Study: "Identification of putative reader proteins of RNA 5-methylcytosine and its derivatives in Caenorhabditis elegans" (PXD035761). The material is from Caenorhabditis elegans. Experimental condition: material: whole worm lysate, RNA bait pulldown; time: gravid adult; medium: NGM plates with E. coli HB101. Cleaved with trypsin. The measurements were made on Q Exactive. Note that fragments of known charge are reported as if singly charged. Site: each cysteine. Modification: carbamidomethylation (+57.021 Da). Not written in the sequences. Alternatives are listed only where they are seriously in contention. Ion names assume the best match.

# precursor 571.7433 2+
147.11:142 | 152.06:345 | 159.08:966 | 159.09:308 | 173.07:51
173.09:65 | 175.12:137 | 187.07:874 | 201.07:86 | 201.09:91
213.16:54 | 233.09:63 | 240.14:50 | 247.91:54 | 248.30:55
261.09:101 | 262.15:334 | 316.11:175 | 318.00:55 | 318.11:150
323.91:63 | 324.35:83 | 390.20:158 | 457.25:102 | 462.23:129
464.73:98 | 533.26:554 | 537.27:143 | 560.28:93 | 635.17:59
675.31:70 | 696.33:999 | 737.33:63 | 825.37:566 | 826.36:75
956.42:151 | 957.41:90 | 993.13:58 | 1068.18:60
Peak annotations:
- 159.08: a2
- 173.09: internal AE-CO
- 175.12: y1
- 187.07: b2
- 201.09: internal AE
- 233.09: internal ME-CO
- 261.09: internal ME
- 262.15: y2
- 318.11: b3
- 462.23: y4
- 533.26: y5
- 696.33: y6
- 825.37: y7
- 956.42: y8
Sequence: DAMEYAAESR [0.99]
Modified residues: none
Formula: C46H71N13O19S
Mass error: +0.9 ppm
Intensity explained: 67%
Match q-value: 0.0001
Protein match: Probable clathrin heavy chain 1 (chc-1, P34574)
Residues: 1538-1547
Organism: Caenorhabditis elegans
Precursor neutral mass: 1141.472 Da
Residues whose order the peaks leave open: D1-A2, A7-E8